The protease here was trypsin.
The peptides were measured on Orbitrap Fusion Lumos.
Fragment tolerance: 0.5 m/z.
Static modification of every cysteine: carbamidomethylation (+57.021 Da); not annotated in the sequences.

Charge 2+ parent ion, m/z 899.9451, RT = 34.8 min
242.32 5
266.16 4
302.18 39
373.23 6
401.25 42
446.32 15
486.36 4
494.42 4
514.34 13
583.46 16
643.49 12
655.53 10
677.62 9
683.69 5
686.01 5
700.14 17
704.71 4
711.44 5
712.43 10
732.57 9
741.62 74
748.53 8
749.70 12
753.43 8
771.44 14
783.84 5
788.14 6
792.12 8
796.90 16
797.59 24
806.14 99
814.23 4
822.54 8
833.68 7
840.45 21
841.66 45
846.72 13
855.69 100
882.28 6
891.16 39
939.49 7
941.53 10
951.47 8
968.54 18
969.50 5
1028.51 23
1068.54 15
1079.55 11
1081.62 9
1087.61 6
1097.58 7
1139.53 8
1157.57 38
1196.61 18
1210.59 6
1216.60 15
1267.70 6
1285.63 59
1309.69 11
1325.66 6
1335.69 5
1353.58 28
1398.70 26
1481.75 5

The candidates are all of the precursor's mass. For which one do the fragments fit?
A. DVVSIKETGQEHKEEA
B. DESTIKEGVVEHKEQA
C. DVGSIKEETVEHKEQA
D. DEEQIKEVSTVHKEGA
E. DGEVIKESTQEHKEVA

DGEVIKESTQEHKEVA, candidate E. Totals of matched b and y ions: 10 for A, 5 for B, 4 for C, 3 for D and 25 for E.

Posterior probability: 99%
Peak labels: 302.18 is b3 | 373.23 is a4 | 401.25 is b4 | 446.32 is y4 | 486.36 is a5 | 514.34 is b5 | 583.46 is y5 | 643.49 is y11(2+) | 677.62 is b12(2+) | 700.14 is y12(2+) | 712.43 is y6 | 741.62 is b13(2+) | 749.70 is y13(2+) | 753.43 is b7-H2O | 771.44 is b7 | 806.14 is b14(2+) | 814.23 is y14(2+) | 822.54 is y7-H2O | 840.45 is y7 | 855.69 is b15(2+) | 891.16 is prec-H2O(2+) | 941.53 is y8 | 1028.51 is y9 | 1087.61 is b10 | 1139.53 is y10-H2O | 1157.57 is y10 | 1216.60 is b11 | 1267.70 is y11-H2O | 1285.63 is y11 | 1325.66 is a12 | 1335.69 is b12-H2O | 1353.58 is b12 | 1398.70 is y12 | 1481.75 is b13